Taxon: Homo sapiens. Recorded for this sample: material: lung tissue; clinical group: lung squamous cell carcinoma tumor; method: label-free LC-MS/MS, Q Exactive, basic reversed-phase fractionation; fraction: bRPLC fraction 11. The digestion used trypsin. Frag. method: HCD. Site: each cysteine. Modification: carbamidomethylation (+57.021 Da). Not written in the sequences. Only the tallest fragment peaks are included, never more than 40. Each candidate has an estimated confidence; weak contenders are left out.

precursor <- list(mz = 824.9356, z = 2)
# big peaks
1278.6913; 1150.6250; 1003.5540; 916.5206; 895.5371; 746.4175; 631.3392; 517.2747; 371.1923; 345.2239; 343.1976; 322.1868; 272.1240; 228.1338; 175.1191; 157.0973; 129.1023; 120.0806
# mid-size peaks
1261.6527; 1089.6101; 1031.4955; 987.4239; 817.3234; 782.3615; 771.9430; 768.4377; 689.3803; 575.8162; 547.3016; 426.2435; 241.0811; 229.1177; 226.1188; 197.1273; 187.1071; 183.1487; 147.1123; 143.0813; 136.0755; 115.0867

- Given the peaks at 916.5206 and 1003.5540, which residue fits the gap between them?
  The match is serine (S): gap 87.0334, residue mass 87.0320.

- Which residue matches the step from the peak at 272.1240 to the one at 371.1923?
  The gap equals 99.0683 and corresponds to valine (V), which has a residue mass of 99.0684.

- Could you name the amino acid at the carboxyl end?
  That is arginine (R).

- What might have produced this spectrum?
  [Carbamyl]-LDVQFSGLTKGDAVR
Confidence: firm
Lower-ranked matches: none

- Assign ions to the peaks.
  immonium F 120.0806; a1 129.1023; b1 157.0973; y1 175.1191; internal VQ 228.1338; b2 272.1240; a3 343.1976; y3 345.2239; b3 371.1923; y5 517.2747; y11++ 575.8162; y13++ 689.3803; y7 746.4175; y9 916.5206; y10 1003.5540; y11 1150.6250; y12-NH3 1261.6527; y12 1278.6913